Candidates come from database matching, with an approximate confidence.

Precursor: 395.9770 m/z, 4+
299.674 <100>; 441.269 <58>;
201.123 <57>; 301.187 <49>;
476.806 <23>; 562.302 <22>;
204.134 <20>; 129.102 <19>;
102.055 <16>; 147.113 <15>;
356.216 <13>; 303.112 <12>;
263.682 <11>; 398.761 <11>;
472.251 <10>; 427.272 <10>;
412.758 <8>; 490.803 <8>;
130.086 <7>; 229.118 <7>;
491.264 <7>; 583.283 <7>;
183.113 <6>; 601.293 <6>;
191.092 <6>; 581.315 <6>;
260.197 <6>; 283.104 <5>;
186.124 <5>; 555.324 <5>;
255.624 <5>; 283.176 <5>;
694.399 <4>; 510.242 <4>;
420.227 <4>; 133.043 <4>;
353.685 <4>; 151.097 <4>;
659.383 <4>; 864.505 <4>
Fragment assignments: immonium E at 102.055; y1-H2O at 129.102; y1-NH3 at 130.086; y1 at 147.113; y3^2 at 151.097; y2-H2O at 186.124; internal DI-CO at 201.123; y2 at 204.134; internal DI at 229.118; y3-H2O at 283.176; b5^2 at 299.674; y3 at 301.187; b6^2 at 356.216; b7^2 at 412.758; b8^2 at 441.269; y5 at 472.251; b9^2 at 490.803; b10^2 at 555.324; b5-NH3 at 581.315; y6-H2O at 583.283; y6 at 601.293; b6-NH3 at 694.399; b8-NH3 at 864.505
Matches:
#1 LRRGDIIGVEGNPGK (0.99)
PTMs: none
Formula: C67H117N23O21
Precursor error: -0.3 ppm
Intensity explained: 75%
Bond coverage: 9 of 14
Observed mass: 1579.879 Da

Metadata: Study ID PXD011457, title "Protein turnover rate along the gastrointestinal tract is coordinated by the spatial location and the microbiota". Organism: Mus musculus. The study measures protein turnover and expression of intestinal epithelial cell proteins in mice by in vivo stable isotope labelling over time. Five intestinal segments are compared, and germ-free mice are compared with conventionally raised mice. Sample conditions: fraction: SAX fraction pH 11. Enzymatic digestion was performed using trypsin. Fragmentation | HCD.